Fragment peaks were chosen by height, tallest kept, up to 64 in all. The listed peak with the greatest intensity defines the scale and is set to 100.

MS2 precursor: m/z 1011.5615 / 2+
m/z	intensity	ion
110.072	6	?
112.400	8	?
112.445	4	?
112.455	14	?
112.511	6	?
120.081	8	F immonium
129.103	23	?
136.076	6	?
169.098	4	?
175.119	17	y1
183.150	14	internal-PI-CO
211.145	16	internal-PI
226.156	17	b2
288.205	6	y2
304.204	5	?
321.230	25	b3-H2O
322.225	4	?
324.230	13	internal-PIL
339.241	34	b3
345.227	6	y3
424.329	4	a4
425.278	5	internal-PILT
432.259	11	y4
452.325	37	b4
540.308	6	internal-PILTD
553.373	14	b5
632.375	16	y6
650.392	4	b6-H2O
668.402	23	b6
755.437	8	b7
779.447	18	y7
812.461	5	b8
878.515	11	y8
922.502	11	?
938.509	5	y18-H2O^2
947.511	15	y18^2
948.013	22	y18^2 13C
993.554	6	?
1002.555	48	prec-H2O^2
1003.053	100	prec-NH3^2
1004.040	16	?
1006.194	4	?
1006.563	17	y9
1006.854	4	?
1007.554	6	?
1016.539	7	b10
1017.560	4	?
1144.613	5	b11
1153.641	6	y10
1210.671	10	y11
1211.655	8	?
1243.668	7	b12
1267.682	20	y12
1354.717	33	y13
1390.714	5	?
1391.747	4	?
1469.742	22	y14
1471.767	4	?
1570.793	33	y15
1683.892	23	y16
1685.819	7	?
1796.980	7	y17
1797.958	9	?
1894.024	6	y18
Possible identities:
- KPILTDSGGFQVFSLSGLR 0.99
Chemical formula: C92H148N24O27; Theoretical neutral mass: 2021.0946 Da; Matched intensity: 81%; Bond coverage: 17 of 18; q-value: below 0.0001; Protein's organism: Nitratidesulfovibrio vulgaris

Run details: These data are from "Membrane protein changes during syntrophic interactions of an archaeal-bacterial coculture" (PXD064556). Organisms in this study: Nitratidesulfovibrio vulgaris str. Hildenborough and Methanococcus maripaludis S2. Peptides were produced with trypsin as the protease. For these measurements the instrument was Orbitrap Exploris 480 and fragmentation was done by HCD.